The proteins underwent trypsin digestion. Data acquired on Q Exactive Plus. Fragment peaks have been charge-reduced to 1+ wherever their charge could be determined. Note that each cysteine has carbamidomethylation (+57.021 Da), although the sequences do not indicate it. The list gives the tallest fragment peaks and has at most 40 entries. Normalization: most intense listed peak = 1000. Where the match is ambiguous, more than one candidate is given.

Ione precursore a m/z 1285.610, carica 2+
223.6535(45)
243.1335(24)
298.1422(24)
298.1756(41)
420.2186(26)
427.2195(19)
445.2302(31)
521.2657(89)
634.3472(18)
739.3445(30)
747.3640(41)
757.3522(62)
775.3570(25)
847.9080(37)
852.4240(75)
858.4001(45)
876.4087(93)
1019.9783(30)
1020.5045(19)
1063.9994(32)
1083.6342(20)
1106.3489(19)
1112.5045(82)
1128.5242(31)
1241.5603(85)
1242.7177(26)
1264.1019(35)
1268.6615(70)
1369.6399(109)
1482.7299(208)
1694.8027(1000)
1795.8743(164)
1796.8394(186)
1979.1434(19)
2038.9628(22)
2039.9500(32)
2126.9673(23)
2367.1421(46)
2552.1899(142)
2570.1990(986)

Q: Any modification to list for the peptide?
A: No, there is none to report.

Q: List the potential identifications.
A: TTLESGWTPDLKEMESMITSGTR
Confidence in the match: almost certain

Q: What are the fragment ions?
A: 420.2186 [y4], 521.2657 [y5 +T], 634.3472 [y6 +I], 852.4240 [y8 +SM], 1112.5045 [y10 +ME], 1241.5603 [y11 +E], 1369.6399 [y12 +K], 1482.7299 [y13 +L], 1694.8027 [y15 +PD], 847.9080 [y15(2+)], 1795.8743 [y16 +T], 2038.9628 [y18 +GW], 1019.9783 [y18(2+)], 445.2302 [b4], 775.3570 [b7 +SGW], 876.4087 [b8 +T], 298.1756 [b3-H2O], 427.2195 [b4-H2O], 757.3522 [b7-H2O], 858.4001 [b8-H2O], 747.3640 [a7], 2570.1990 [prec], 243.1335 [internal LE], 2039.9500 [y18+i]

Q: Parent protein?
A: Aminotransferase (aspC, A0A060HHE7), residues 227 to 249.

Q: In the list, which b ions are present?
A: b4, b7 and b8.

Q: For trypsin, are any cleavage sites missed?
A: Count: 1. Location: after K12.

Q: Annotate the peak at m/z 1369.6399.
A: m/z 1369.6399 is assigned as y12, that is, the last 12 residues (KEMESMITSGTR), charge 1+.